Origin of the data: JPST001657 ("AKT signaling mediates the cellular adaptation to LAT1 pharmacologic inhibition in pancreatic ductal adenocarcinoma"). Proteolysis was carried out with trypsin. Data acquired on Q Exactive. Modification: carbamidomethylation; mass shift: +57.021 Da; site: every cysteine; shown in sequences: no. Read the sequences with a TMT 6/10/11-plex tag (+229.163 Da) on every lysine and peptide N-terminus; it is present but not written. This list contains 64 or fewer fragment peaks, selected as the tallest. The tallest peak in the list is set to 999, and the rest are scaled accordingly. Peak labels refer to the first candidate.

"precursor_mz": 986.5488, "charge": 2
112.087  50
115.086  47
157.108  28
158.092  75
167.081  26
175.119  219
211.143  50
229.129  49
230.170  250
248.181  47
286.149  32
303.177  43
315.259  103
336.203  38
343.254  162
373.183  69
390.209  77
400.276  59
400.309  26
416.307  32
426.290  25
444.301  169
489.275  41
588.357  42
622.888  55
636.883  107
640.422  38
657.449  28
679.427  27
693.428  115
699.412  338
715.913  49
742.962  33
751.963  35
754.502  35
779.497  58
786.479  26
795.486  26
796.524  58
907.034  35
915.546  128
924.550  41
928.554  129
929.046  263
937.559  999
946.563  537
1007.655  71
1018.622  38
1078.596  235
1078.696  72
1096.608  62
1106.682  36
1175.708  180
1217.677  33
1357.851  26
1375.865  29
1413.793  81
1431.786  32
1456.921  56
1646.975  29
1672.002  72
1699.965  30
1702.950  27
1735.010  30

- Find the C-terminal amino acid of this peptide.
  R (arginine).

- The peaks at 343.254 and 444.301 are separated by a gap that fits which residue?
  Between the peaks lies a gap of 101.047, matching threonine (T), for which the residue mass is 101.048.

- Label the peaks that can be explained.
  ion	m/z
immonium R-NH3	112.087
y1-H2O	157.108
y1-NH3	158.092
y1	175.119
internal-PI	211.143
y2-NH3	229.129
tag ion	230.170
y3-NH3	286.149
y3	303.177
a1	315.259
b1	343.254
y4-NH3	373.183
y4	390.209
a2	416.307
b2-H2O	426.290
b2	444.301
y5	489.275
b10-H3PO4^2+	588.357
b11-H3PO4^2+	636.883
b4	640.422
b12-H3PO4^2+	693.428
y7	699.412
y15-H3PO4^2+	715.913
b13-H3PO4^2+	742.962
b5-NH3	779.497
b14-H3PO4^2+	786.479
b5	796.524
prec-H3PO4^2+	937.559
b8-NH3	1018.622
y12-H3PO4	1078.596
a9	1078.696
b9	1106.682
b10-H3PO4	1175.708

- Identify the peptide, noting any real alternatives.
  LTPVRPAAAS[Phospho]PIVSGAR (confidence 99%)

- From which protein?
  Lysine-specific demethylase 2A (KDM2A, Q9Y2K7), residues 549 to 565.

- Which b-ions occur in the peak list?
  b1, b2, b4, b5 and b9.

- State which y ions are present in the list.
  y1, y3, y4, y5 and y7.

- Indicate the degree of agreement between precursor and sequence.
  The expected m/z is 986.5508, making the error -2.0 ppm.